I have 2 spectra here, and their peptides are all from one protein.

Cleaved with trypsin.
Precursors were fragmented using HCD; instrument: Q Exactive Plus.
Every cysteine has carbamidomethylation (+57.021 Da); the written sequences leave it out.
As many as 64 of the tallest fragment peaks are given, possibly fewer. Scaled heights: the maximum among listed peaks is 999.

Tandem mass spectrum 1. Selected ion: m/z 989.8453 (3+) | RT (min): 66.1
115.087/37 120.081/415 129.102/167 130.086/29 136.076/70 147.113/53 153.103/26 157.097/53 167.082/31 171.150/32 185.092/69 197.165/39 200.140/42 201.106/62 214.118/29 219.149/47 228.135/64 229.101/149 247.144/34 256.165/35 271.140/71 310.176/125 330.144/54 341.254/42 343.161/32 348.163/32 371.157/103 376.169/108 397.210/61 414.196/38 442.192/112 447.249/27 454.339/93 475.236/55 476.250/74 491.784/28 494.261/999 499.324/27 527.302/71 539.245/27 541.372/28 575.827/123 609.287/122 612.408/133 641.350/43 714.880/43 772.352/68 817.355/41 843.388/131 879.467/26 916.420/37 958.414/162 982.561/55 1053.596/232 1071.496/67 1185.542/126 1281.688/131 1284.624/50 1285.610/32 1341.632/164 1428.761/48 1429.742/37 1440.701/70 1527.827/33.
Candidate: KVIISAPSADAPMFVVGVNLDAYDPSYK (99%)
Explained peaks:
- 120.081: imm(F)
- 129.102: y1-H2O
- 130.086: y1-NH3
- 136.076: imm(Y)
- 147.113: y1
- 157.097: internal-VG
- 167.082: internal-PS-H2O
- 185.092: internal-PS
- 200.140: internal-NL-CO
- 201.106: internal-PM-CO
- 214.118: internal-VN
- 219.149: internal-FV-CO
- 228.135: internal-NL
- 229.101: internal-PM
- 247.144: internal-FV
- 256.165: internal-VVG
- 271.140: internal-GVN
- 310.176: y2
- 341.254: b3
- 343.161: internal-NLD
- 371.157: internal-PSAD
- 376.169: internal-PMF
- 397.210: y3
- 414.196: internal-NLDA
- 442.192: internal-PSADA
- 454.339: b4
- 475.236: internal-PMFV
- 476.250: y4-H2O
- 491.784: b10^2
- 494.261: y4
- 527.302: b11^2
- 539.245: internal-PSADAP
- 541.372: b5
- 575.827: b12^2
- 609.287: y5
- 612.408: b6
- 641.350: b13^2
- 714.880: b14^2
- 772.352: y6
- 843.388: y7
- 958.414: y8
- 982.561: b10
- 1053.596: b11
- 1071.496: y9
- 1185.542: y10
- 1281.688: b13
- 1341.632: y12
- 1428.761: b14
- 1440.701: y13
- 1527.827: b15

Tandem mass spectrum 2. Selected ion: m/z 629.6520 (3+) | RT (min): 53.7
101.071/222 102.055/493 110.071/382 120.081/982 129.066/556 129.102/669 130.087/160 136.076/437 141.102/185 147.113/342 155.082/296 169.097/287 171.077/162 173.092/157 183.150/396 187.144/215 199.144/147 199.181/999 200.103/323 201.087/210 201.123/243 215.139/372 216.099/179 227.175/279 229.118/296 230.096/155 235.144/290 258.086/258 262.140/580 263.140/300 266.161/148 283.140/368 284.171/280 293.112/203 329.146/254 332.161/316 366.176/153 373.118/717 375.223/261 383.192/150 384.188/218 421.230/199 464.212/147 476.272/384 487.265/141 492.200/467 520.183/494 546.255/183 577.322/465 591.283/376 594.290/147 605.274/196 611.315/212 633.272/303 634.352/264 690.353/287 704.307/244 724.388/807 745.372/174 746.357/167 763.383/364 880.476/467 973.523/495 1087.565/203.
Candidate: AGAEYVVESTGVFTTIDK (99%)
Explained peaks:
- 101.071: a2
- 102.055: imm(E)
- 120.081: imm(F)
- 129.066: b2
- 129.102: y1-H2O
- 130.087: y1-NH3
- 136.076: imm(Y)
- 147.113: y1
- 200.103: b3
- 262.140: y2
- 329.146: b4
- 375.223: y3
- 476.272: y4
- 577.322: y5
- 591.283: b6
- 690.353: b7
- 724.388: y6
- 880.476: y8

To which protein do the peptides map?
Glyceraldehyde-3-phosphate dehydrogenase (R4J9E2).

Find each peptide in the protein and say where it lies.
AGAEYVVESTGVFTTIDK (87-104), KVIISAPSADAPMFVVGVNLDAYDPSYK (115-142).

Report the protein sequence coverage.
Sequence coverage is 14% (46 of 332 residues).